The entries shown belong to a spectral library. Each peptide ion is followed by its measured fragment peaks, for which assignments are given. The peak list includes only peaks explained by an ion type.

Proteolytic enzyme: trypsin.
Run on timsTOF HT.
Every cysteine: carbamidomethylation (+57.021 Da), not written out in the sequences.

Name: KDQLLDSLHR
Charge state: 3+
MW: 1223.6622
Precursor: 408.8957
M/Z          I(rel)       label
======================================
244.093      39           int(DQ)
312.179      169          y2+
355.161      63           b3-NH3+
372.184      87           b3+
425.266      137          y3+
453.209      39           int(DSLH)
457.278      79           a4+
468.246      165          b4-NH3+
485.274      441          b4+
495.268      45           y4-NH3+
512.294      633          y4+
570.361      62           a5+
581.330      59           b5-NH3+
598.354      85           b5+
609.308      143          y5-H2O+
610.292      74           y5-NH3+
627.321      1000         y5+
713.385      146          b6+
722.391      73           y6-H2O+
740.408      349          y6+
800.418      53           b7+
Posterior probability: 0.99